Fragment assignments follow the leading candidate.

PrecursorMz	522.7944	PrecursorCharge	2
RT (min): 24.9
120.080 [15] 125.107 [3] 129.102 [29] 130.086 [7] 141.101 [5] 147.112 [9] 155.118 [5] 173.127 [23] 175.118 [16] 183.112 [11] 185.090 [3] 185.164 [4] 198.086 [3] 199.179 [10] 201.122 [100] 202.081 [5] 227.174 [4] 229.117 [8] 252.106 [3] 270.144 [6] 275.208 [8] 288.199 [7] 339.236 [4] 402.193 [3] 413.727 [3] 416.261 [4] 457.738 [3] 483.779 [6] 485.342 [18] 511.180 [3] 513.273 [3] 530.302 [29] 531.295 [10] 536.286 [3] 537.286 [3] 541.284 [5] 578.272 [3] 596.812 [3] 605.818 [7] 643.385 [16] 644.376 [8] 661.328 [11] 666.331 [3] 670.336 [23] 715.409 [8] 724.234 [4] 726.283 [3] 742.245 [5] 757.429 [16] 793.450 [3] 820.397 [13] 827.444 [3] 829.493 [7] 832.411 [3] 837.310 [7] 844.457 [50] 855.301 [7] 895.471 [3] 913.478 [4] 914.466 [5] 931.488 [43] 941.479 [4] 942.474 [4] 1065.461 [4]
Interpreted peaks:
m/z 175.118: y1
m/z 288.199: y2
m/z 416.261: y3
m/z 530.302: y4
m/z 643.385: y5
m/z 757.429: y6
m/z 844.457: y7
m/z 931.488: y8
m/z 201.122: b2
m/z 402.193: b4
m/z 513.273: y4-NH3
m/z 413.727: y7-H2O++
m/z 913.478: y8-H2O
m/z 914.466: y8-NH3
m/z 457.738: y8-NH3++
m/z 183.112: b2-H2O
m/z 270.144: b3-H2O
m/z 173.127: a2
m/z 202.081: int. SN
Suggested sequence: LSSNLNQLR (prob. 99%)
Theoretical neutral mass: 1043.5724 Da | Backbone bonds with an ion: 8 of 8 | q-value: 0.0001 | Species: Caenorhabditis elegans | Precursor neutral mass: 1043.574 Da | Order not fixed by the main ion series: none

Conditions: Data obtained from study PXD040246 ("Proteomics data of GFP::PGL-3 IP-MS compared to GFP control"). Organism of origin: Caenorhabditis elegans. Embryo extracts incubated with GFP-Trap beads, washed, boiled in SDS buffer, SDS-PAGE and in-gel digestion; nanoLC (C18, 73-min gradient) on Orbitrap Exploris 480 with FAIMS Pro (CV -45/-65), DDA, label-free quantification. Conditions of this sample: material: embryos; treatment: heat stress (26 °C); extract: GFP-Trap immunoprecipitation. The protease here was trypsin. Acquisition details: instrument Orbitrap Exploris 480, fragmentation HCD.